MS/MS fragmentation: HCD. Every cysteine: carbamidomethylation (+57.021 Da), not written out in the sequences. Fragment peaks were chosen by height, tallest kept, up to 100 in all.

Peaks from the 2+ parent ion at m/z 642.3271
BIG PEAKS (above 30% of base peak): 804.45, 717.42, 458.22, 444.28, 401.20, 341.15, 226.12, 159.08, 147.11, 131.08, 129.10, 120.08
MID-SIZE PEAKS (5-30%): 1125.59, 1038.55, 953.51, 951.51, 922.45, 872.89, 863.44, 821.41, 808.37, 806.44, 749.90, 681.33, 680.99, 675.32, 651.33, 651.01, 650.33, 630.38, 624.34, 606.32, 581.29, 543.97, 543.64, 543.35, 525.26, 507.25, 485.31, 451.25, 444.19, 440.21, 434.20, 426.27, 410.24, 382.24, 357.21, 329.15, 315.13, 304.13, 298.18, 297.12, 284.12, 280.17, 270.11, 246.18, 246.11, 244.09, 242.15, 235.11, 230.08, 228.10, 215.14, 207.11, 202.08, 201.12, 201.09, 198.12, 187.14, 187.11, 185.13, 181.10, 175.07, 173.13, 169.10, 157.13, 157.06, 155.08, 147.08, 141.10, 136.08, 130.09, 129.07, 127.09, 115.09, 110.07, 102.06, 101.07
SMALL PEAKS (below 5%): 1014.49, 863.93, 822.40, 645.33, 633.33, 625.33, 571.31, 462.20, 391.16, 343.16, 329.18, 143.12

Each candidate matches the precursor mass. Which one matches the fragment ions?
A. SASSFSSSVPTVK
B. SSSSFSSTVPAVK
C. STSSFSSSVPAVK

SASSFSSSVPTVK, labeled A. Tally of matched b and y ions: 12 for A, 3 for B and 2 for C.

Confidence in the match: very strong
Peak labels: 120.08 immonium F, 129.10 y1-H2O, 130.09 y1-NH3, 131.08 a2, 147.11 y1, 159.08 b2, 228.10 b3-H2O, 246.11 b3, 246.18 y2, 280.17 int. VPT-H2O, 298.18 int. VPT, 315.13 b4-H2O, 426.27 y4-H2O, 444.28 y4, 462.20 b5-H2O, 543.35 y5, 630.38 y6, 633.33 prec-H2O 2+, 717.42 y7, 804.45 y8, 951.51 y9, 1038.55 y10, 1125.59 y11